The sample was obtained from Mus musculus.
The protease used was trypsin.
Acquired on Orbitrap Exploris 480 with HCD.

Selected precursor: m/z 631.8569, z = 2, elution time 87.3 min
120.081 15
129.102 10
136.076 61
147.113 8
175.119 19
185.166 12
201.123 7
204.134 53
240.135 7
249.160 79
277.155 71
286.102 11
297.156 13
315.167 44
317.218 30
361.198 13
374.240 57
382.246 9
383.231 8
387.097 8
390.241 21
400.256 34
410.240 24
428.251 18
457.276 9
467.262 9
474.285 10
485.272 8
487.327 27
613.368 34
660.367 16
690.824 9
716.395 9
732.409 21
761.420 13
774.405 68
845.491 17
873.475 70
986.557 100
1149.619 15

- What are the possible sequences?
  - LYLVNWIWR - 99%

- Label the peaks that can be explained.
  y1 = 175.119, y2 = 361.198, y3 = 474.285, y4 = 660.367, y5 = 774.405, y6 = 873.475, y7 = 986.557, y8 = 1149.619, b2 = 277.155, b3 = 390.241, y7-NH3++ = 485.272, a2 = 249.160, imm. Y = 136.076

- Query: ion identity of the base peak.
  That peak, m/z 986.557, is y7: the last 7 residues (LVNWIWR), charge 1+.

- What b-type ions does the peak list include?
  b2 and b3.

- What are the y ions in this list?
  y1, y2, y3, y4, y5, y6, y7 and y8.